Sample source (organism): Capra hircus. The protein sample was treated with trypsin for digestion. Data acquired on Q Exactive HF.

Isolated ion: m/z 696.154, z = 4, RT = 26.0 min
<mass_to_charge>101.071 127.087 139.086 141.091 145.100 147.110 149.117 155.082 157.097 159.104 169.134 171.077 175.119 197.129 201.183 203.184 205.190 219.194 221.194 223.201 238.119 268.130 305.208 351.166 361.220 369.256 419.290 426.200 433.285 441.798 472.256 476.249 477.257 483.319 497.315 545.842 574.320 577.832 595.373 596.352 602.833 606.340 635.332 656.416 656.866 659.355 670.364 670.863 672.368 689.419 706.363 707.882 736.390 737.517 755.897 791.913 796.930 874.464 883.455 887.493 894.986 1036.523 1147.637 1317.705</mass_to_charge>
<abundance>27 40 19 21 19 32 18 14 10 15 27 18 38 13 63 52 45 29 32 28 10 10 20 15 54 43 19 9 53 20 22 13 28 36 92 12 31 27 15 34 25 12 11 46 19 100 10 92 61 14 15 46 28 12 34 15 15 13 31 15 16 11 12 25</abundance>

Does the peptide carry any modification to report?
Yes. Modification list: an iTRAQ 8-plex tag on the N-terminus, an iTRAQ 8-plex tag on K1 and an iTRAQ 8-plex tag on K12.

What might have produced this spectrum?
{"(itraq8)-K(itraq8)QQPVAGSADSK(itraq8)PVDVSR": "secure"}

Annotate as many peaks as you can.
175.119 = y1; 361.220 = y3; 476.249 = y4; 672.368 = y6; 596.352 = y8^2+; 796.930 = y13^2+; 894.986 = y15^2+; 737.517 = b1; 369.256 = b1^2+; 433.285 = b2^2+; 497.315 = b3^2+; 545.842 = b4^2+; 595.373 = b5^2+; 101.071 = imm. Q

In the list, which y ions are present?
y1, y3, y4, y6, y8, y13 and y15.